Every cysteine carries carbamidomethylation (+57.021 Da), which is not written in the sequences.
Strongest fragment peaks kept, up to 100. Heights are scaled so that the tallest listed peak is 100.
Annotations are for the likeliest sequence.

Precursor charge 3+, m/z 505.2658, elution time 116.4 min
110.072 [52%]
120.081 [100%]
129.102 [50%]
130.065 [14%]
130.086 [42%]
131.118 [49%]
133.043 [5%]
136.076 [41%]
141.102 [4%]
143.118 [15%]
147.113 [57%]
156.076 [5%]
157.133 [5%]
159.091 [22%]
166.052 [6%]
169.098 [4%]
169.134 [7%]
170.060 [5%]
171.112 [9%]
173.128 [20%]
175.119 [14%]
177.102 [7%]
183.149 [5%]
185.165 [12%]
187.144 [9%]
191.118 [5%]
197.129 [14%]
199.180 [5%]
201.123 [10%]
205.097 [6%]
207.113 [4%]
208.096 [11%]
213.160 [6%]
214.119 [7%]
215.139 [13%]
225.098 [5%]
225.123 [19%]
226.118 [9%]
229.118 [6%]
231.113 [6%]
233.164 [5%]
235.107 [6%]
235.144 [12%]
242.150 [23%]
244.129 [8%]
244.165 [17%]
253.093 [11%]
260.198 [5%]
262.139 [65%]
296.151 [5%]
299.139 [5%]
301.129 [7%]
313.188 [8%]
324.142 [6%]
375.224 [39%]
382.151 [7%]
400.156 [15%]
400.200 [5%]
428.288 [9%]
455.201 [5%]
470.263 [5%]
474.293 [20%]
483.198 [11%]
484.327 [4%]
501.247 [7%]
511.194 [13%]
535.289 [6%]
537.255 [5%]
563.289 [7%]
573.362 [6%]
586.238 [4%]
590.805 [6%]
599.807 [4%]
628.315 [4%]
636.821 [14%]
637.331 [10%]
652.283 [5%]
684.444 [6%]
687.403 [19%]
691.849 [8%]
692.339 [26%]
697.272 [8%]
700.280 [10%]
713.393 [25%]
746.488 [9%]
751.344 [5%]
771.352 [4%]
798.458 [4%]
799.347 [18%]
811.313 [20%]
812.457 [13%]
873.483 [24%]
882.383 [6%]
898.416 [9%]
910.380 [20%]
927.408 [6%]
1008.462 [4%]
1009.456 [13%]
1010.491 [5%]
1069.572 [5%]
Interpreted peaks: {"147.113": "y1", "262.139": "y2", "375.224": "y3", "474.293": "y4", "573.362": "y5", "687.403": "y6", "873.483": "y7", "563.289": "y9²⁺", "636.821": "y10²⁺", "242.150": "b2", "129.102": "y1-H2O", "130.086": "y1-NH3", "244.129": "y2-H2O", "691.849": "y11-H2O²⁺", "692.339": "y11-NH3²⁺", "225.123": "b2-NH3", "185.165": "int(VL-CO)", "201.123": "int(LD-CO)", "213.160": "int(VL)", "214.119": "int(NV)", "225.098": "int(DH-CO)", "229.118": "int(LD)", "253.093": "int(DH)", "296.151": "int(HW-CO)", "301.129": "int(WN)", "313.188": "int(NVV)", "324.142": "int(HW)", "400.200": "int(WNV)", "537.255": "int(HWNV)", "586.238": "int(FDHW)", "110.072": "H immonium", "120.081": "F immonium", "159.091": "W immonium"}
Top candidate: LQFDHWNVVLDK 0.99
Chemical formula: C71H104N18O19
Calculated mass: 1512.7725 Da
Intensity explained: 52%
Bonds covered: 9 of 11
Neutral mass: 1512.776 Da
Order not fixed by the main ion series: L1-Q2, D4-H5

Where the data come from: The sample material stems from Mus musculus. The sample: genotype: wild type. Enzyme used for proteolysis: trypsin. Note that the data were acquired on Q Exactive Plus with HCD fragmentation.